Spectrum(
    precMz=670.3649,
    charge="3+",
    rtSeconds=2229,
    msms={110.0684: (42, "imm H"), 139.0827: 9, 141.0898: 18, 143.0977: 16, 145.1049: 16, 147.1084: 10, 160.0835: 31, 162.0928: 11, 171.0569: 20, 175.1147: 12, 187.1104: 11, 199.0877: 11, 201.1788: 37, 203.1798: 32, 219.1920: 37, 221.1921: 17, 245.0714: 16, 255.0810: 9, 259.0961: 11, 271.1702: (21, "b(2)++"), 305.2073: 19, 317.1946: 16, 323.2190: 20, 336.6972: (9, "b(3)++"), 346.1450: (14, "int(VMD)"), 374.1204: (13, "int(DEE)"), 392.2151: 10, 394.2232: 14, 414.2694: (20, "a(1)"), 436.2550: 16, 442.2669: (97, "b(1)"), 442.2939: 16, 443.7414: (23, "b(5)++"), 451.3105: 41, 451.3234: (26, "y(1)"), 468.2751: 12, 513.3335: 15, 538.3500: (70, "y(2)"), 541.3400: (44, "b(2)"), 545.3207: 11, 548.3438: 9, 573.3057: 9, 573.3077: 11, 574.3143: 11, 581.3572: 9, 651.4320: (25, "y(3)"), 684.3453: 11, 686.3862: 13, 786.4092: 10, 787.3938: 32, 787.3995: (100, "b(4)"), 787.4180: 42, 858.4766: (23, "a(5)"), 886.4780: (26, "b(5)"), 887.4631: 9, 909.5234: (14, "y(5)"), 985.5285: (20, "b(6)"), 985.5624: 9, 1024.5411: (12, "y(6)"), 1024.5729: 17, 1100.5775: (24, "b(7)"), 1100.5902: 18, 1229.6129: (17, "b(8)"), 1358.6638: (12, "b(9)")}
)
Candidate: [iTRAQ8plex]-HVMDVVDEELSK[iTRAQ8plex] (very high)
Calculated monoisotopic mass: 2008.0761 Da
Intensity explained: 47%
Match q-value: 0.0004
Protein's organism: Mus musculus
Residues the ladder does not order: none

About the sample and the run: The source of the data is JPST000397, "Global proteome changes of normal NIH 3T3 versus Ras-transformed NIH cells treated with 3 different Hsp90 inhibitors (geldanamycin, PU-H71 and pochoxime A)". Sample source (organism): Mus musculus. Conditions of this sample: material: cultured fibroblast cells; time: 24 h treatment; medium: DMEM with 10% fetal bovine serum; mixed in run: normal NIH-3T3 and Ras-transformed NIH-3T3 cells treated with vehicle (DMSO), geldanamycin, PU-H71 or pochoxime A. Digestion was done with trypsin. The measurements were made on TripleTOF 5600.